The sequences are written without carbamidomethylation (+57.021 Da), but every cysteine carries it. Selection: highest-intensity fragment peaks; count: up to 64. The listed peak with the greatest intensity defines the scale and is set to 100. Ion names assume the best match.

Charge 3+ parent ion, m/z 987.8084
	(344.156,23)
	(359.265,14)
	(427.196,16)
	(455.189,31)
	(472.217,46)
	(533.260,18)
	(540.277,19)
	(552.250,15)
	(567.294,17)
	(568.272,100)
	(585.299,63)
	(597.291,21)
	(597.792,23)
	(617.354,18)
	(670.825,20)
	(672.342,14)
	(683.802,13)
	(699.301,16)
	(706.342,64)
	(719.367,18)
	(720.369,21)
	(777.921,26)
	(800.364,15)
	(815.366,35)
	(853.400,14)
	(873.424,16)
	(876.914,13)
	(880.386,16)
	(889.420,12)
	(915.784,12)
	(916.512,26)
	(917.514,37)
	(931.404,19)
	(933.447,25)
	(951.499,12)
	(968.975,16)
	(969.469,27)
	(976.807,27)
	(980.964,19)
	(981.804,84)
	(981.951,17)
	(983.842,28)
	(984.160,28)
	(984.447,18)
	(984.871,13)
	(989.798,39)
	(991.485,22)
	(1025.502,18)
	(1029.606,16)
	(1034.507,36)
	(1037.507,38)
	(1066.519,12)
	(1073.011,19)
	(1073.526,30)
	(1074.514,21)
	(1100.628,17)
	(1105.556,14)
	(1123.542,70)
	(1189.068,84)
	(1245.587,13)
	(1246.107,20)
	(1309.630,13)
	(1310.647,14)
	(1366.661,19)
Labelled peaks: 344.156: b3, 455.189: b4-NH3, 472.217: b4, 567.294: b5-H2O, 568.272: b5-NH3, 585.299: b5, 699.301: b6-NH3, 720.369: y6, 800.364: b7-NH3, 873.424: y22^3, 980.964: y16^2, 981.804: parent-H2O^3, 1037.507: y17^2, 1073.011: y18^2, 1123.542: y19^2, 1189.068: y20^2, 1245.587: b11, 1309.630: y22^2, 1366.661: y23^2
Rank 1: QTNQIMTALDEVQQFHELDTNMQVK
Est. probability: 0.90
Competing matches: -
PTMs: none | Formula: C125H201N35O44S2 | Monoisotopic mass: 2960.4008 Da | Precursor error: +0.9 ppm | Share of listed intensity explained: 43% | Backbone bonds with an ion: 10 of 24 | Precursor neutral mass: 2960.403 Da

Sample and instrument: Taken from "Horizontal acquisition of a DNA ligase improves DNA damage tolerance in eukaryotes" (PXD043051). Species sampled: Adineta vaga. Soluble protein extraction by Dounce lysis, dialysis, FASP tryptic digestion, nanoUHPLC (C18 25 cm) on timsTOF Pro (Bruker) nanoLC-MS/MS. Sample conditions: material: whole animal soluble protein extract. Proteolysis was carried out with trypsin. Instrument: timsTOF Pro.